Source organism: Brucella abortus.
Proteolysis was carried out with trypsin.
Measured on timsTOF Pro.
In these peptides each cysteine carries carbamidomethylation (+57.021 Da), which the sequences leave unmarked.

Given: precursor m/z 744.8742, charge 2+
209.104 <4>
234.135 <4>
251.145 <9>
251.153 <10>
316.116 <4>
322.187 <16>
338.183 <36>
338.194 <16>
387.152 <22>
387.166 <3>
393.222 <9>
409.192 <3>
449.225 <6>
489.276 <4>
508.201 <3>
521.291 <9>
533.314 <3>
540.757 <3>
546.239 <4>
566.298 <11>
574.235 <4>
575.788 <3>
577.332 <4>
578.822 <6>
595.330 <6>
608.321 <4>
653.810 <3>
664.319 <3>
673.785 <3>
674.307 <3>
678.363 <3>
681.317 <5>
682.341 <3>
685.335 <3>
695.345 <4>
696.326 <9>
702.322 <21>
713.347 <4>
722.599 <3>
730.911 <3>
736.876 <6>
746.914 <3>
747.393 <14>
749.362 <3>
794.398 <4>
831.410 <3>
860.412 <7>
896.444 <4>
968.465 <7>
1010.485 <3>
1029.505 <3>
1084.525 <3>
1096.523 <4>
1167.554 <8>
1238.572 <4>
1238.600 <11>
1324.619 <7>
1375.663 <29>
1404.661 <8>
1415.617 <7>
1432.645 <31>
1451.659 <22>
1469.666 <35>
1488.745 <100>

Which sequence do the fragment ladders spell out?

In neutral form, the 2+ precursor at m/z 744.8742 has a mass of 1487.734 Da.

y series, C-terminal residue first, counted from water plus a proton (19.018):
y2 338.183: +319.165 = a gap that fits R + Y (order open)
y4 566.298: +228.115 = a gap that fits D + L/I, or E + V (order open)
y5 681.317: +115.019 = D
y6 794.398: +113.081 = L/I
y8 968.465: +174.067 = tentatively S + S
y9 1096.523: +128.058 = Q
y10 1167.554: +71.031 = A
y11 1238.600: +71.046 = A
y12 1375.663: +137.063 = H
What is left from the last y ion to MH+: 113.08 = L/I

b-ion ladder, read starting at the N-terminus, from a single proton (1.007):
b2 251.153: +250.146 = a gap that fits H + L/I (order open)
b3 322.187: +71.034 = A
b4 393.222: +71.035 = A
b5 521.291: +128.069 = Q
b6 608.321: +87.030 = S
b7 695.345: +87.024 = S

Together the steps give LHAAQSSLD<228.115><319.165>, with each open stretch written as its mass. Each L may be isoleucine.

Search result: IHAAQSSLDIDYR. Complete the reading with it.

228.115 = ID (calculated 228.111)
319.165 = YR (calculated 319.164)
Peptide mass: 1487.737 Da (calculated).

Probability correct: 99%
Matched peaks:
338.183	y2
566.298	y4
681.317	y5
794.398	y6
968.465	y8
1096.523	y9
1167.554	y10
1238.600	y11
1375.663	y12
251.153	b2
322.187	b3
393.222	b4
521.291	b5
608.321	b6
695.345	b7
1488.745	p